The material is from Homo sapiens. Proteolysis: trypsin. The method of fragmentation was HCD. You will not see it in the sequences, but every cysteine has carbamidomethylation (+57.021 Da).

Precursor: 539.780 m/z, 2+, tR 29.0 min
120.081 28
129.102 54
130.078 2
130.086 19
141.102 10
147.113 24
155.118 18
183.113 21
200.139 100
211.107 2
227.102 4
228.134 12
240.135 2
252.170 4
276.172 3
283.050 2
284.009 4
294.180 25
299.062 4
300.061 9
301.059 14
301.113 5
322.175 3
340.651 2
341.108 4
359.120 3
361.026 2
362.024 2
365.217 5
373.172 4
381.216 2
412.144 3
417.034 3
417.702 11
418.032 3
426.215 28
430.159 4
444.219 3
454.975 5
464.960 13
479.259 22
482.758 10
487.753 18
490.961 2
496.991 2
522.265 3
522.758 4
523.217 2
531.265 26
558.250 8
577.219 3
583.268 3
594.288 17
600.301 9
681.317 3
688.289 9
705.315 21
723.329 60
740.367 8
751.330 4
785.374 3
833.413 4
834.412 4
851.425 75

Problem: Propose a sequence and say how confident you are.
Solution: {"NIKEN(+0.98)NAFK": "confident"}

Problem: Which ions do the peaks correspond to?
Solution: 147.11: y_1 +K; 294.18: y_2 +F; 365.22: y_3 +A; 479.26: y_4 +N; 240.14: y_4++; 594.29: y_5 +N(+0.98); 723.33: y_6 +E; 851.43: y_7 +K; 426.22: y_7++; 482.76: y_8++ +I; 228.13: b_2 +NI; 600.30: b_5 +KEN(+0.98); 785.37: b_7 +NA; 129.10: y_1-H2O; 130.09: y_1-NH3; 276.17: y_2-H2O; 705.32: y_6-H2O; 833.41: y_7-H2O; 417.70: y_7-NH3++; 211.11: b_2-NH3; 583.27: b_5-NH3; 200.14: a_2; 531.27: p-NH3++; 301.11: int(N(+0.98)NA); 341.11: int(EN(+0.98)N-H2O); 359.12: int(EN(+0.98)N); 373.17: int(KEN(+0.98)); 430.16: int(EN(+0.98)NA); 120.08: imm(F); 834.41: y_7-H2O isotope

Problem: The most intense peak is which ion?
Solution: The annotation at m/z 200.139 is a_2, which stands for the first 2 residues (NI), charge 1+, minus CO.

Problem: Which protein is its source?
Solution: Xaa-Pro aminopeptidase 3 (XPNPEP3, Q9NQH7), residues 404 to 412.

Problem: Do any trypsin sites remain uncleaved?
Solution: Missed sites: 1, after K3.